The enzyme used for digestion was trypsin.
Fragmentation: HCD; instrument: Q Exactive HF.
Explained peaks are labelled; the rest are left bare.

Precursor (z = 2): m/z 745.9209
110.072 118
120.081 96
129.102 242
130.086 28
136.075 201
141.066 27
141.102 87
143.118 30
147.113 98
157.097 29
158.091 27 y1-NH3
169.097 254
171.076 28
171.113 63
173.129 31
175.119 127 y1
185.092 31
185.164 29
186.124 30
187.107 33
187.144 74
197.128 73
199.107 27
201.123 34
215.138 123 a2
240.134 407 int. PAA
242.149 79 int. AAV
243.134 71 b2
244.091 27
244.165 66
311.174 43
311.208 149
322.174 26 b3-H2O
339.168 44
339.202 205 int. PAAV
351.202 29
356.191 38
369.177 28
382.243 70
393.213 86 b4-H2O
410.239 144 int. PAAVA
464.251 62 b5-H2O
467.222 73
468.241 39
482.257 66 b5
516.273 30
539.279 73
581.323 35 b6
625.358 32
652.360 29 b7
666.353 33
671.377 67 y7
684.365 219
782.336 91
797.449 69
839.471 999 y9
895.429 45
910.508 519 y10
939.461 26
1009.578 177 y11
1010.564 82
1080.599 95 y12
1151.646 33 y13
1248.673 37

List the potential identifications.
ELPAAVAPAGPASLAR
Estimated confidence: 0.99

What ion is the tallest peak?
The ion observed at m/z 839.471 is y9. It represents the last 9 residues (PAGPASLAR), charge 1+.